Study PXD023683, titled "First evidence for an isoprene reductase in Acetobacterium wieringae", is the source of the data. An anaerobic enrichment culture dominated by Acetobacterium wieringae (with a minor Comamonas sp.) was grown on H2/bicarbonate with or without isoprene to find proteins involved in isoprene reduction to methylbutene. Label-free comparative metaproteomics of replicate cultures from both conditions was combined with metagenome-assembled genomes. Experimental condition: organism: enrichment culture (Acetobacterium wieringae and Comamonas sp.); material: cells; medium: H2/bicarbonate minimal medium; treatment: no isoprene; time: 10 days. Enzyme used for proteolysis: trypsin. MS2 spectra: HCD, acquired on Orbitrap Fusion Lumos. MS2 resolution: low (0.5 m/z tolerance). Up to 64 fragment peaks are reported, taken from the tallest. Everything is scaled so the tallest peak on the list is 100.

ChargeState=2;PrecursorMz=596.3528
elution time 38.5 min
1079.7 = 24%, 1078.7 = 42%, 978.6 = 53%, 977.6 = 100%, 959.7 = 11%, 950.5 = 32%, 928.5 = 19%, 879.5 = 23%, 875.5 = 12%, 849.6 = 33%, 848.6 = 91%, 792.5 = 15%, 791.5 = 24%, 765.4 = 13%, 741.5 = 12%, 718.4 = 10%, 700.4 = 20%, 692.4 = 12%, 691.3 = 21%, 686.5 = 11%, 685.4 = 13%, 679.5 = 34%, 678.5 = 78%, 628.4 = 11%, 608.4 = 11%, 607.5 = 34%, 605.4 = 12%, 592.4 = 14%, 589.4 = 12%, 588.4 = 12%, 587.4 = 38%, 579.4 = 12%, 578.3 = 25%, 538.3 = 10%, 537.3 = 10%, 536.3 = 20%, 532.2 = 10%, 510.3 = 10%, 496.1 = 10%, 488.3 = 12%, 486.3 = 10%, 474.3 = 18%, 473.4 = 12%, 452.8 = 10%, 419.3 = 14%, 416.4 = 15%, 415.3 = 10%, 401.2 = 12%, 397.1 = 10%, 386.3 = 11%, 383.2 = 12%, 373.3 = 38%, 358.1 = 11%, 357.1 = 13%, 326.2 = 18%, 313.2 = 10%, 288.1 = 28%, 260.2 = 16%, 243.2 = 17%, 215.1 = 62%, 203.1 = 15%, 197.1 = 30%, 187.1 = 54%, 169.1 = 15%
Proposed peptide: LTEGIAAYLLK
Confidence: 99%
Formula: C56H94N12O16
Matched intensity: 61%
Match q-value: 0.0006
Residues whose order the peaks leave open: L10-K11
Peak assignments:
187.1 a2
197.1 b2-H2O
215.1 b2
243.2 y2-NH3
260.2 y2
326.2 b3-H2O
373.3 y3
383.2 b4-H2O
401.2 b4
486.3 a5
536.3 y4
587.4 prec-H2O++
607.5 y5
608.4 y5 isotope
628.4 a7
678.5 y6
679.5 y6 isotope
791.5 y7
792.5 y7 isotope
848.6 y8
849.6 y8 isotope
977.6 y9
978.6 y9 isotope
1078.7 y10
1079.7 y10 isotope